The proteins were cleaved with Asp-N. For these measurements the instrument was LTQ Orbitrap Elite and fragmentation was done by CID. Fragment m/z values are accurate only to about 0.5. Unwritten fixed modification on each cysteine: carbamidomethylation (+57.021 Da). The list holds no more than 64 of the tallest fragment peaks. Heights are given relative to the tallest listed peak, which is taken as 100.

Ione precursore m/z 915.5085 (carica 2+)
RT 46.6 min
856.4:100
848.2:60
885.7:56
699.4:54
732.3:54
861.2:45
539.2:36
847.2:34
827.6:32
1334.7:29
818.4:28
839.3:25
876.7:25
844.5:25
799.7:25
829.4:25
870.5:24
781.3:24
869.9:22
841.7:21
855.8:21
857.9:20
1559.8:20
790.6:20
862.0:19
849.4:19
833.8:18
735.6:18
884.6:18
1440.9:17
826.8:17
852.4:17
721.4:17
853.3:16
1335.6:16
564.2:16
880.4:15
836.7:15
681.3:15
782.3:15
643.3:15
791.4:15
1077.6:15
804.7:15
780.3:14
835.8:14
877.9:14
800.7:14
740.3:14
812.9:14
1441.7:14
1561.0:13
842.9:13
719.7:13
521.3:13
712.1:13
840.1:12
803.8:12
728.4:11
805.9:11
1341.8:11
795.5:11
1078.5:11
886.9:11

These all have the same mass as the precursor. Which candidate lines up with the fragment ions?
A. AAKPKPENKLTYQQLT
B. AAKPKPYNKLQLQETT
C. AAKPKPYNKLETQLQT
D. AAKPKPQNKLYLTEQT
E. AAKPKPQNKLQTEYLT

A.

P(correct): 99%
Annotated peaks:
| m/z | ion |
|---|---|
| 1334.7 | y11 |
| 732.3 | y12++ |
| 1559.8 | y13 |
| 844.5 | y14++ |
| 1077.6 | b10 |
| 539.2 | b10++ |
| 1341.8 | b12 |
| 856.4 | b15++ |
| 818.4 | b8-H2O |
| 1078.5 | b10 13C |
| 1335.6 | y11 13C |
| 1561.0 | y13 13C |